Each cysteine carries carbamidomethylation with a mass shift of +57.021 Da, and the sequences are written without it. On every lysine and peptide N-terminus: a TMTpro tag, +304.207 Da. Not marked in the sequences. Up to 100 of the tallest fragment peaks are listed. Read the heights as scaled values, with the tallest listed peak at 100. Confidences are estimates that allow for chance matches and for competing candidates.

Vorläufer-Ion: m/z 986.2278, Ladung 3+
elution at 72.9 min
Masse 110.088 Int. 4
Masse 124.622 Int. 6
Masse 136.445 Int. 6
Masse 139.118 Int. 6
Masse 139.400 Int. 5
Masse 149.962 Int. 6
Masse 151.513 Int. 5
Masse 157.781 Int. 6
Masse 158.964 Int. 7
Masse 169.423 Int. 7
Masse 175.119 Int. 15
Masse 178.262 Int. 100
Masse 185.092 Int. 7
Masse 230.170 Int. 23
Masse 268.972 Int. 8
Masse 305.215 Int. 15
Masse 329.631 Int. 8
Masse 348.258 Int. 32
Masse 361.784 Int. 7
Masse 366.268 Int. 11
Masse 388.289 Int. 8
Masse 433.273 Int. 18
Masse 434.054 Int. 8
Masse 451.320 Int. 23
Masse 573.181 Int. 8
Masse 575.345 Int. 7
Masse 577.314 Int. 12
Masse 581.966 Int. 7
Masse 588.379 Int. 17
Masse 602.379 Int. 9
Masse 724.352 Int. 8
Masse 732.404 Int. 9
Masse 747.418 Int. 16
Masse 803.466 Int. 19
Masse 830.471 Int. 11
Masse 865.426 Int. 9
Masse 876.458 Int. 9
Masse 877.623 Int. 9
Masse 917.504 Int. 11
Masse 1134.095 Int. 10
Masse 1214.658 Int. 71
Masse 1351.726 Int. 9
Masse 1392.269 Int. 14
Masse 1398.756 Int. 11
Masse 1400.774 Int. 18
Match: QALGELQEKHPQLEAVLMGTR - 90%
Molecular formula: C117[13C]14H220N32[15N]4O38S; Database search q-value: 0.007; Protein: FAD synthase (Flad1, Q8R123); Location: 374-394; Taxon: Mus musculus; Neutral mass: 2955.662 Da; Order not fixed by the main ion series: A2-E5, L6-K9, P11-L13, A15-V16, L17-T20
Peak labels:
y1 175.119
y5 577.314
y7 747.418
y8 876.458
y11 1214.658
y12 1351.726
b1 433.273
b5 803.466
cleaved tag 305.215

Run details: Origin (species): Mus musculus. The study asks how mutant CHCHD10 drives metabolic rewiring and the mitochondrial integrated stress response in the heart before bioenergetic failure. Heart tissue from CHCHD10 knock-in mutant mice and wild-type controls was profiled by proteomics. Sample conditions: material: heart. Digestion enzyme: trypsin. The spectra come from Orbitrap Fusion Lumos, and fragmentation was by HCD.